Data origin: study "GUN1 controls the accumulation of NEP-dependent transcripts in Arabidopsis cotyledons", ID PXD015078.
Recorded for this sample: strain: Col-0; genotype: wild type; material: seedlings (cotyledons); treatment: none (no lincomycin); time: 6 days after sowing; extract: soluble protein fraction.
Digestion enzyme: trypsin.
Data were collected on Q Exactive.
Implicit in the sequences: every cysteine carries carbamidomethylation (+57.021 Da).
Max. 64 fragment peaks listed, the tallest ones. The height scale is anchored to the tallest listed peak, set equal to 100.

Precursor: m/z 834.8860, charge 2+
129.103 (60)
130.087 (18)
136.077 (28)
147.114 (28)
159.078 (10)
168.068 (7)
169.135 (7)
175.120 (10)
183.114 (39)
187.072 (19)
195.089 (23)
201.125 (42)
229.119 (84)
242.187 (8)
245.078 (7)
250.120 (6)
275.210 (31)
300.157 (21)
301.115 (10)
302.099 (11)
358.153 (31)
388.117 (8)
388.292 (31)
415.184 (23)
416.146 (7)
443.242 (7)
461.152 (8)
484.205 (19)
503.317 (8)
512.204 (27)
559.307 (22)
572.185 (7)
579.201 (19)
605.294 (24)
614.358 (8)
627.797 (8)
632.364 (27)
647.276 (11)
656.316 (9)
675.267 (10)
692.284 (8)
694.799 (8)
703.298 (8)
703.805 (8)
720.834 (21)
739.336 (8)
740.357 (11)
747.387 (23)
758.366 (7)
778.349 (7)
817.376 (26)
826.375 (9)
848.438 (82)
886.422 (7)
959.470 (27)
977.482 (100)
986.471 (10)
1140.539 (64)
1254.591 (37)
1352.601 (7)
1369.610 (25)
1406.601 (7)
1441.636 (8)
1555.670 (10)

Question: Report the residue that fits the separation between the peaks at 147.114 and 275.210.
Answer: The gap equals 128.096 and corresponds to lysine (K), which has a residue mass of 128.095.

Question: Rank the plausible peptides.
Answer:
  LDADNYETDEDLKK - 99%

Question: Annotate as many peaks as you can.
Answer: 147.114 = y1; 275.210 = y2; 388.292 = y3; 503.317 = y4; 632.364 = y5; 747.387 = y6; 848.438 = y7; 977.482 = y8; 1140.539 = y9; 1254.591 = y10; 627.797 = y10 2+; 1369.610 = y11; 720.834 = y12 2+; 1555.670 = y13; 778.349 = y13 2+; 229.119 = b2; 300.157 = b3; 415.184 = b4; 692.284 = b6; 129.103 = y1-H2O; 130.087 = y1-NH3; 614.358 = y5-H2O; 959.470 = y8-H2O; 1352.601 = y11-NH3; 512.204 = b5-NH3; 675.267 = b6-NH3; 201.125 = a2; 826.375 = precursor-NH3 2+; 159.078 = int(DA-CO); 187.072 = int(DA); 242.187 = int(LK); 245.078 = int(DE); 301.115 = int(ADN); 302.099 = int(DAD); 416.146 = int(DADN); 461.152 = int(TDED); 136.077 = imm. Y

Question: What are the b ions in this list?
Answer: b2, b3, b4 and b6.

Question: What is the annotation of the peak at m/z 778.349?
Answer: You are looking at y13 2+ at m/z 778.349, which corresponds to the last 13 residues (DADNYETDEDLKK), charge 2+.

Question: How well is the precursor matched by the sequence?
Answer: theoretical_mz=834.8836; error=+2.9 ppm.